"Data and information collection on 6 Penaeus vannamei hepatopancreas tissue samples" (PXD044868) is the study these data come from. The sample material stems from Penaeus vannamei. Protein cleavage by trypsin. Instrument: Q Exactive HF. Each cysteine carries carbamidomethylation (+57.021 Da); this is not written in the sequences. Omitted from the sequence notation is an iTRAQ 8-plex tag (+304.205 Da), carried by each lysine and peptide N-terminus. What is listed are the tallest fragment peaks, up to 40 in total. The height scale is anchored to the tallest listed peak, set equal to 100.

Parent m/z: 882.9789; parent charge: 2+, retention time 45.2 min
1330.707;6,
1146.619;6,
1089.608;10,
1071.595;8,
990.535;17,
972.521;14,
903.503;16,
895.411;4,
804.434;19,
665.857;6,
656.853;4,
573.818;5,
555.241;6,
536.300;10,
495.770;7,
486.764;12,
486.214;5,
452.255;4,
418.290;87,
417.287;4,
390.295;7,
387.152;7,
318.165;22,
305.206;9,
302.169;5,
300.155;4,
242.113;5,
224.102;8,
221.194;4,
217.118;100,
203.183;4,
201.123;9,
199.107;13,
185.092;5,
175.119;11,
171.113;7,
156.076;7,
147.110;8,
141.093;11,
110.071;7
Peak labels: {"y2": 217.12, "y3": 318.17, "b1": 418.29, "b5": 804.43, "b6": 903.50, "b7": 990.54, "b8": 1089.61, "b9": 1146.62, "y2-H2O": 199.11, "y3-H2O": 300.16, "b7-H2O": 972.52, "b8-H2O": 1071.60, "b11-H2O": 1330.71, "a1": 390.30, "int. PS": 185.09, "int. TV": 201.12, "int. TTV": 302.17, "int. PSSDV": 486.21}
Ranked matches:
  LPSSDVSVGTTVTPT - 99%
Mods: only the fixed ones; Calculated monoisotopic mass: 1763.9460 Da; Termini: one end was not made by the enzyme; Residues the ladder does not order: P2-D5, T10-V12, P14-T15